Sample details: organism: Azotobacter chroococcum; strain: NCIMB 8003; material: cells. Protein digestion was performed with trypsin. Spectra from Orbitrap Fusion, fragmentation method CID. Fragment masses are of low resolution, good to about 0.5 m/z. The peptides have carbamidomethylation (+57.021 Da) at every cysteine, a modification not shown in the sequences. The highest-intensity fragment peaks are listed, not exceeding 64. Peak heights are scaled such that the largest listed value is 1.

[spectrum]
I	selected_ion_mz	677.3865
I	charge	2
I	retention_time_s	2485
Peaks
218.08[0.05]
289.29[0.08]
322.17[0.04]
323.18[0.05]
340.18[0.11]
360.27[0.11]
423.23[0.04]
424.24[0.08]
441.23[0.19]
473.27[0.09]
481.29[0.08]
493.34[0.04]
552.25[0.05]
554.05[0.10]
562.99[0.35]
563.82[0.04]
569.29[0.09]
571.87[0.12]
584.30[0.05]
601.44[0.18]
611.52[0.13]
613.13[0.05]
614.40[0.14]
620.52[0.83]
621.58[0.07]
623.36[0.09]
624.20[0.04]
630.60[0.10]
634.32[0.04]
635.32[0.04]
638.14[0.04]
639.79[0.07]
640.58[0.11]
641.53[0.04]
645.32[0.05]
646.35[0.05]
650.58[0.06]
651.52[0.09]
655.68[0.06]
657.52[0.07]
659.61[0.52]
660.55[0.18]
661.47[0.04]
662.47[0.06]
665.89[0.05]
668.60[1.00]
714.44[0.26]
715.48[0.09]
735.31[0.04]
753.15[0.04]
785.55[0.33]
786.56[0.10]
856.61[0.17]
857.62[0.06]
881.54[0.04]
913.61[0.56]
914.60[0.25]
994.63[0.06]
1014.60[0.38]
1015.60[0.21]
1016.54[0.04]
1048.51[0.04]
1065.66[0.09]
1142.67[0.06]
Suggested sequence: NPQTGAALQIAAAK
Certainty: medium
Next best: NPQTGAAIQIAAAK [very low]
Assigned peaks, taking the likeliest candidate: p-H2O++ = 668.60, y13++ = 620.52, y10 = 913.61, y11 = 1014.60, y12-H2O++ = 562.99, y8 = 785.55, y7 = 714.44, y10 iso1 = 914.60, y11 iso1 = 1015.60, b4 = 441.23, y6 = 601.44, y9 = 856.61, y13-H2O++ = 611.52, y12++ = 571.87, y4 = 360.27, b3 = 340.18, y8 iso1 = 786.56, b6 = 569.29, b7-NH3 = 623.36, b11 = 1065.66, y5 = 473.27, y7 iso1 = 715.48, y3 = 289.29, b5-NH3 = 481.29, b4-NH3 = 424.24, b10 = 994.63, y12 = 1142.67, y9 iso1 = 857.62, y2 = 218.08, y6-NH3 = 584.30, b6-NH3 = 552.25, b3-NH3 = 323.18, b11-NH3 = 1048.51, b9 = 881.54, b3-H2O = 322.17, b7-NH3 iso1 = 624.20, b4-H2O = 423.23